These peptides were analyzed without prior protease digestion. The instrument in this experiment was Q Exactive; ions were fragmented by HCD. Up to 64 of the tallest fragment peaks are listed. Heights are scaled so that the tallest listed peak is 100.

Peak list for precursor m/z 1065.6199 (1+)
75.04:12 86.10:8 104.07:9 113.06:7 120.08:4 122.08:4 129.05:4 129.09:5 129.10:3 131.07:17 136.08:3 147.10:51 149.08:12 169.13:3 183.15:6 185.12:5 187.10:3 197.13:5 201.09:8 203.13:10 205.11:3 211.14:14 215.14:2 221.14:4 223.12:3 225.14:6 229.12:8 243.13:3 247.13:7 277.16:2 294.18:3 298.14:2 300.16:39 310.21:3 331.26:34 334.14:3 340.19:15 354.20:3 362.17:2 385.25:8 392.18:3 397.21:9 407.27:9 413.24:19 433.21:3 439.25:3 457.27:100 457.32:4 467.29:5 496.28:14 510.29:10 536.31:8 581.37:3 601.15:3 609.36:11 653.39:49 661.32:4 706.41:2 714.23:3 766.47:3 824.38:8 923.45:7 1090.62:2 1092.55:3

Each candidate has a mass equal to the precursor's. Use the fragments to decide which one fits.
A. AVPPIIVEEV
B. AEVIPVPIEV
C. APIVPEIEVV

The peptide is AEVIPVPIEV (B). In terms of matched b and y ions, the counts are 1 for A, 10 for B and 0 for C.

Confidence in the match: 0.99
What each peak is: 86.10: immonium L/I, 169.13: int. PV-CO, 183.15: int. IP-CO, 197.13: int. PV, 201.09: b2, 211.14: int. IP, 215.14: int. IE-CO, 229.12: y2-H2O, 243.13: int. IE, 247.13: y2, 294.18: int. PVP, 300.16: b3, 310.21: int. VIP, 340.19: int. PIE, 385.25: a4, 407.27: int. IPVP, 413.24: b4, 439.25: y4-H2O, 457.27: y4, 510.29: b5, 536.31: int. PVPIE, 581.37: a6, 609.36: b6, 653.39: y6, 706.41: b7, 766.47: y7